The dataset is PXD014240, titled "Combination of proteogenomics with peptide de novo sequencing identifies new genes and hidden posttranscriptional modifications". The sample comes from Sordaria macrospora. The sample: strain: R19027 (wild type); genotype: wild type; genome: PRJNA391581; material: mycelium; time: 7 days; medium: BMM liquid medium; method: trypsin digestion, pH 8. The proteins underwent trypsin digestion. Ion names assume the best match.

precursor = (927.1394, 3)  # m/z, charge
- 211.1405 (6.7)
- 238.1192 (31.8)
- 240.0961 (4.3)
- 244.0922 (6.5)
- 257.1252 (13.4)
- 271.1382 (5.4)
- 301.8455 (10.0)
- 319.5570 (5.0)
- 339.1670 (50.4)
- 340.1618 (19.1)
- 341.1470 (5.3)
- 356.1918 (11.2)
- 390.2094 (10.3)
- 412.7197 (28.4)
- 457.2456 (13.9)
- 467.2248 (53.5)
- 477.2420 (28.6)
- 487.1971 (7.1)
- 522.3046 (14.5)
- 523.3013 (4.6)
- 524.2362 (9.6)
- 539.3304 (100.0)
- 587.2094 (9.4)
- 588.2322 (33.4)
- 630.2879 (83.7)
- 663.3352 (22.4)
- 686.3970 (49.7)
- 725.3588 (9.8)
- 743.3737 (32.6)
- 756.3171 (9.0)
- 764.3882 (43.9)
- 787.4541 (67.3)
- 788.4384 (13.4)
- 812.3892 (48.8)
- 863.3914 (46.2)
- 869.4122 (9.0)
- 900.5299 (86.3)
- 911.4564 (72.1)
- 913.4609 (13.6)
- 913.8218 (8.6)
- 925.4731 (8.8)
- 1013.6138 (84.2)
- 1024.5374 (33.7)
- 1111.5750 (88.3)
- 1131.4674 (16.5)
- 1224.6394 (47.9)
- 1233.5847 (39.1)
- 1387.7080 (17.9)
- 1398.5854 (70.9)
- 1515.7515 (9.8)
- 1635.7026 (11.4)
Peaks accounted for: {"257.1252": "internal AAGG", "271.1382": "b_3", "341.1470": "internal GPAD", "522.3046": "y_5-NH3", "539.3304": "y_5", "686.3970": "y_6", "787.4541": "y_7", "812.3892": "b_9", "869.4122": "b_10", "900.5299": "y_8", "1013.6138": "y_9", "1398.5854": "b_15", "1635.7026": "b_18-H2O"}
Call: QAAAGGQDLGPADMDPASILLTFPPGLR
Confidence: probable, 90%
Calculated monoisotopic mass: 2778.4011 Da; Matched intensity: 37%; Bonds covered: 9 of 27; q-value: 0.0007; Protein: HECT-type E3 ubiquitin transferase (SMACR_06263, A0A8S8ZDN5); Residues: 2953-2980; Observed mass: 2778.396 Da